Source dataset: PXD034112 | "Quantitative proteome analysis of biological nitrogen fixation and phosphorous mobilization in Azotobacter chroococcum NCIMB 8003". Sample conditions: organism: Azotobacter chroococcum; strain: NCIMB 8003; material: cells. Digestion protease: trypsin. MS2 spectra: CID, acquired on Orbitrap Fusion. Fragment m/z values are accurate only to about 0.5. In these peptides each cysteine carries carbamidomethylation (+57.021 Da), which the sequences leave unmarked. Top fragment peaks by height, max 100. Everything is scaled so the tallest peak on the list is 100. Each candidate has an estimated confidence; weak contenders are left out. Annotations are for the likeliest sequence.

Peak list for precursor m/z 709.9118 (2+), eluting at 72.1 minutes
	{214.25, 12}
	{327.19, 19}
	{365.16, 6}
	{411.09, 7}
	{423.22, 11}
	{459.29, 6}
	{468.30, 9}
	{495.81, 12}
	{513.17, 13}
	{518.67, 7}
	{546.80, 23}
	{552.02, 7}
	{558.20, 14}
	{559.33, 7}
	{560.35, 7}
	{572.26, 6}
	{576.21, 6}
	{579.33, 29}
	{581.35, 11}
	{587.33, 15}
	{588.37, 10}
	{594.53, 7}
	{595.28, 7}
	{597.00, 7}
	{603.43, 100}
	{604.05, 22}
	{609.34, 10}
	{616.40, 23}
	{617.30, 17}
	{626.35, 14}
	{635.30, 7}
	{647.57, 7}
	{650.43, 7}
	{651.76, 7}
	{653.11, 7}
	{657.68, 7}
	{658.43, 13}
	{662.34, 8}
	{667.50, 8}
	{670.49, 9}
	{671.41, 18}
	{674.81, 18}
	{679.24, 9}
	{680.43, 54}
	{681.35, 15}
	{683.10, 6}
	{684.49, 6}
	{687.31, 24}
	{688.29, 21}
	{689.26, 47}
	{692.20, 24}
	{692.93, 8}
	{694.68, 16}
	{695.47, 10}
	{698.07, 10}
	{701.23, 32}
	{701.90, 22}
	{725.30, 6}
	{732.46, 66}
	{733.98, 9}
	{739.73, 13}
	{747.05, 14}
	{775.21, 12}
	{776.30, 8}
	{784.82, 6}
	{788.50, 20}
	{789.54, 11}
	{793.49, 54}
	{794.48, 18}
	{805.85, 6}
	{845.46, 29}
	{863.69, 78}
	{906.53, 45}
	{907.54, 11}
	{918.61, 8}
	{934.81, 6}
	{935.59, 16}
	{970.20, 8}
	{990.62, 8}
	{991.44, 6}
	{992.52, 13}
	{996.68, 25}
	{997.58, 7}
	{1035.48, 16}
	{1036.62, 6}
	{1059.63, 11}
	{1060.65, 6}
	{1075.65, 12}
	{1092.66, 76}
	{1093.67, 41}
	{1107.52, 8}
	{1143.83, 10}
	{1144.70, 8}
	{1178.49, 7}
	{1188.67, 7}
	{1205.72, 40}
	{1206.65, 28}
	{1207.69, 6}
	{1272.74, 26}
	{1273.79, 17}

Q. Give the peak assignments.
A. 214.25 -> b_2; 327.19 -> b_3; 423.22 -> y_3; 513.17 -> b_5; 546.80 -> y_9^2+; 579.33 -> y_4; 603.43 -> y_10^2+; 609.34 -> b_6-17; 626.35 -> b_6; 653.11 -> y_11^2+; 680.43 -> y_5; 681.35 -> y_5 M+1; 701.23 -> parent-18^2+; 793.49 -> y_6; 794.48 -> y_6 M+1; 906.53 -> y_7; 907.54 -> y_7 M+1; 996.68 -> b_9; 997.58 -> b_9 M+1; 1035.48 -> y_8; 1036.62 -> y_8 M+1; 1075.65 -> y_9-17; 1092.66 -> y_9; 1093.67 -> y_9 M+1; 1143.83 -> b_10; 1144.70 -> b_10 M+1; 1188.67 -> y_10-17; 1205.72 -> y_10; 1206.65 -> y_10 M+1; 1272.74 -> b_11; 1273.79 -> b_11 M+1

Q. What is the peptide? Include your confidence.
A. NVIGEILTRFEK
Est. probability: 0.99
Other contenders: none

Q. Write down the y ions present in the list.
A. y3, y4, y5, y6, y7, y8, y9, y10 and y11.